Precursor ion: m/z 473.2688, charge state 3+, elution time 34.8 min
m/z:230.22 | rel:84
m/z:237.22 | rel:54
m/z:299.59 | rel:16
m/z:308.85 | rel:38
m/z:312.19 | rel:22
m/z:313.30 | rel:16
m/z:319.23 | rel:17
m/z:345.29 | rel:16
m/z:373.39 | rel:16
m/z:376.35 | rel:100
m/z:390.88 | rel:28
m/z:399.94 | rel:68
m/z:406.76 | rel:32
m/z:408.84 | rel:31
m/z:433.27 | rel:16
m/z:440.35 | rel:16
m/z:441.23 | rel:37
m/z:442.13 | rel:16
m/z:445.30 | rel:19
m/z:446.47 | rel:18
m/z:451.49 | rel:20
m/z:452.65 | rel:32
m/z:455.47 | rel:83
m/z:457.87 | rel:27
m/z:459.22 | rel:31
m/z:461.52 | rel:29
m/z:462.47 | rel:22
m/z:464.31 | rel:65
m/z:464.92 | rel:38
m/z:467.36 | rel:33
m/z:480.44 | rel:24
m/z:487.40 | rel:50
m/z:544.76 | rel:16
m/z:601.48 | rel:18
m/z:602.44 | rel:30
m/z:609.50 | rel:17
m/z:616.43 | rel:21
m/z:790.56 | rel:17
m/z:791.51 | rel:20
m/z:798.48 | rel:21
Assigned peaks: y1 +K(+229.16) 376.35, y2^2+ +P 237.22, y3 +E 602.44, y4^2+ +K(+229.16) 480.44, y5^2+ +E 544.76, y6^2+ +E 609.50, y6^3+ 406.76, b4 459.22, b4^2+ 230.22, b5^2+ +K(+229.16) 408.84, y2-18 455.47, b3-18 312.19, b5-18 798.48, precursor-18^3+ 467.36
What it could be:
- EAEEK(+229.16)EPK(+229.16)	99%
Monoisotopic mass: 1416.7866 Da | Precursor error: -1.4 ppm | Protein match: Golgi apparatus protein 1 (Glg1, Q61543) | Residues: 273-280

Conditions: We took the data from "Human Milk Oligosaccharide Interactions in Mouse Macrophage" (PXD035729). Taxonomy: Mus musculus. Sample details: strain: RAW 264.7; material: macrophage cells; extract: streptavidin enrichment of probe-crosslinked proteins. Proteolysis: trypsin. Dissociation method: CID. Fragment masses are of low resolution, good to about 0.5 m/z.